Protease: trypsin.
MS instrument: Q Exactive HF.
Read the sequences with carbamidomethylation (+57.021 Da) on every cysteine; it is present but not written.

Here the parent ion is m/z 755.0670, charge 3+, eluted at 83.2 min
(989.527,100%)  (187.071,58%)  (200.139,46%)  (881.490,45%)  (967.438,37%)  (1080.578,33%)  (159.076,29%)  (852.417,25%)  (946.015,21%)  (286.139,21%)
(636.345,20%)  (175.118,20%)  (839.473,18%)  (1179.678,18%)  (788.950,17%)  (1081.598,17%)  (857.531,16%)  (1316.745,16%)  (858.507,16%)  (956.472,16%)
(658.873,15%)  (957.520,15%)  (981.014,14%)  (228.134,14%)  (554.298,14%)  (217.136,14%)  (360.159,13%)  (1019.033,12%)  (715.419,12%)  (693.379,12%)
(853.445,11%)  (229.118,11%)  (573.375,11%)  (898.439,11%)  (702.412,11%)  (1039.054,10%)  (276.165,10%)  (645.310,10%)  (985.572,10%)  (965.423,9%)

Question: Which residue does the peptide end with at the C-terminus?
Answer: Residue: arginine (R).

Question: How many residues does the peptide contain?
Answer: Peptide length = 20 residues.

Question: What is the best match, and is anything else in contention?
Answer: DAVSEGQFLHVLQHELTAIR - almost certain, 99%

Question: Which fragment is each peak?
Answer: 989.53 is y17^2+, 187.07 is b2, 881.49 is y15^2+, 159.08 is a2, 946.02 is y16^2+, 286.14 is b3, 175.12 is y1, 839.47 is y7, 1179.68 is y10, 788.95 is y13^2+, 1316.75 is y11, 658.87 is y11^2+, 981.01 is y17-NH3^2+, 715.42 is y12^2+, 573.38 is y5, 702.41 is y6, 1039.05 is y18^2+

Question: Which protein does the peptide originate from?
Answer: Protein argonaute-1 (A0A7M7Q9H8), residues 707 to 726.

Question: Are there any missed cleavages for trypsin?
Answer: Missed sites: 0.